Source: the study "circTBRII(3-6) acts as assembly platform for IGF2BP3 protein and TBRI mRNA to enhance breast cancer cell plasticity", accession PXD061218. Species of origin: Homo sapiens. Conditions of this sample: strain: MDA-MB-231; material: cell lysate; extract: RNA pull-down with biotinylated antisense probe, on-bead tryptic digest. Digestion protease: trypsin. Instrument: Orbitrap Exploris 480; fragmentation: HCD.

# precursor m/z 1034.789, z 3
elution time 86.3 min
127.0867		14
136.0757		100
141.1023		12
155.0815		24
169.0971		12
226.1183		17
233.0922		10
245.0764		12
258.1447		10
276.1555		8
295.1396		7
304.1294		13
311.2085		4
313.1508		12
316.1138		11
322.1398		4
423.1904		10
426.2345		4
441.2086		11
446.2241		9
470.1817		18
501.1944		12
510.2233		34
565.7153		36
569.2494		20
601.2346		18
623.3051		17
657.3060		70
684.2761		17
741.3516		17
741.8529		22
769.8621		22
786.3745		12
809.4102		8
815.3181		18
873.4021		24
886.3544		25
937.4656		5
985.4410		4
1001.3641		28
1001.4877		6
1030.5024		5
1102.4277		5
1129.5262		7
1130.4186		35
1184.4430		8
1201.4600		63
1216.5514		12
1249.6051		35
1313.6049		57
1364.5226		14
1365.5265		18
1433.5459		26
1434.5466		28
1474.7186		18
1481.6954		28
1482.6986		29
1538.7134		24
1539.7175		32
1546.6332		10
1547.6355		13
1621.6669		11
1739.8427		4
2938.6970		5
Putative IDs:
1) NSMHVDMADEAYSIGPAPSQQSYLSM[Oxidation]EK, 0.99
Chemical formula: C130H200N34O48S3
Explained intensity: 94%
Bond coverage: 20 of 27
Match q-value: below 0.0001
Protein match: Methylcrotonoyl-CoA carboxylase subunit alpha, mitochondrial (MCCC1, Q96RQ3)
Position in protein: 85-112
Organism: Homo sapiens
Observed mass: 3101.345 Da
Residues the ladder does not order: N1-H4, S13-I14, P16-A17, E27-K28
Peak labels:
ion	m/z
y2	276.1555
y3	423.1904
y4	510.2233
y5	623.3051
y6	786.3745
y7	873.4021
y9	1129.5262
y10	1216.5514
y11	1313.6049
y11++	657.3060
y13	1481.6954
y13++	741.3516
y14	1538.7134
y14++	769.8621
b4	470.1817
b5	569.2494
b6	684.2761
b7	815.3181
b8	886.3544
b9++	501.1944
b10	1130.4186
b10++	565.7153
b11	1201.4600
b11++	601.2346
b12	1364.5226
b15	1621.6669
y2-H2O	258.1447
y4-CH4SO	446.2241
y8-CH4SO	937.4656
y11-CH4SO	1249.6051
y14-CH4SO	1474.7186
b11-NH3	1184.4430
b13-H2O	1433.5459
b14-H2O	1546.6332
a10	1102.4277
int(GP-CO)	127.0867
int(PA-CO)	141.1023
int(GP)	155.0815
int(PA)	169.0971
int(GPA)	226.1183
int(DE)	245.0764
int(PSQ-H2O)	295.1396
int(AYS-H2O)	304.1294
int(PSQ)	313.1508
int(ADE)	316.1138
int(AYS)	322.1398
int(PSQQ)	441.2086
Imm-Y	136.0757
y13++ M+1	741.8529
b12 M+1	1365.5265
b13-H2O M+1	1434.5466
y13 M+1	1482.6986
y14 M+1	1539.7175
b14-H2O M+1	1547.6355